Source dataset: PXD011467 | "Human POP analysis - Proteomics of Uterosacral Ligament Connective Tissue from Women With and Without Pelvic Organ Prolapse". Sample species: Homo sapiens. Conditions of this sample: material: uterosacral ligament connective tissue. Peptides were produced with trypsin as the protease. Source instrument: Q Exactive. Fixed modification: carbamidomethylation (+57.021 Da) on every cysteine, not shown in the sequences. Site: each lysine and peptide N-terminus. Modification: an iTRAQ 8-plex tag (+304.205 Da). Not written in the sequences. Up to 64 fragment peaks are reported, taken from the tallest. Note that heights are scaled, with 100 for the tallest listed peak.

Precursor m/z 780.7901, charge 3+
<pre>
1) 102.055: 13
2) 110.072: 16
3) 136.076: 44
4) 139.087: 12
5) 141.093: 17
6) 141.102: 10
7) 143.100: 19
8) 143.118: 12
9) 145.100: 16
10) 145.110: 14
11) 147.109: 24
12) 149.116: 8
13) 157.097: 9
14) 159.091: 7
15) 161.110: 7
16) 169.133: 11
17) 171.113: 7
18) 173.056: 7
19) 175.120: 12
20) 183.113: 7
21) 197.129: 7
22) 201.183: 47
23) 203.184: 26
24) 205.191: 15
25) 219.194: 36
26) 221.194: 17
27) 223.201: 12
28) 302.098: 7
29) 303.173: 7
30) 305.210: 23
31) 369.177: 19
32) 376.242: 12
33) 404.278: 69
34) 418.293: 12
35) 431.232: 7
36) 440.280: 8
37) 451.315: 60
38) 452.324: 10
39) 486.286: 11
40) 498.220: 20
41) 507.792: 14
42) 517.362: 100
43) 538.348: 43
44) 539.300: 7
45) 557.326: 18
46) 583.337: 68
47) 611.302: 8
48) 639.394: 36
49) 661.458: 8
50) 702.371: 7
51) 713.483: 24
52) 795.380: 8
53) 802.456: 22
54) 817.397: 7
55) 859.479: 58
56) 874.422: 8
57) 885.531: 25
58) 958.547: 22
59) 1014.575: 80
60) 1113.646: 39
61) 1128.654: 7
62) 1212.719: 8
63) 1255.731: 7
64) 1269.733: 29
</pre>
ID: VLPVGDEVVGIVGYTSK
Conf.: 99%
Formula: C93[13C]14H178N24[15N]2O31; Theoretical neutral mass: 2339.3562 Da; Precursor error: -3.3 ppm; Cleavages seen: 14 of 16; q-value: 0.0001; From protein: 5'-nucleotidase (NT5E, P21589); Position in protein: 163-179; Species: Homo sapiens; Neutral mass: 2339.348 Da; Order not shown by the fragments: P3-V4, G5-D6
Ion assignments:
451.32: y1
538.35: y2
639.39: y3
802.46: y4
859.48: y5
958.55: y6
1128.65: y8
404.28: b1
517.36: b2
713.48: b4
885.53: b6
1014.58: b7
1113.65: b8
1212.72: b9
1269.73: b10
143.12: GI-CO internal
157.10: VG internal
169.13: PV-CO internal
171.11: GI internal
173.06: GD internal
197.13: PV internal
302.10: GDE internal
369.18: PVGD internal
498.22: PVGDE internal
102.06: imm E
136.08: imm Y
305.21: whole tag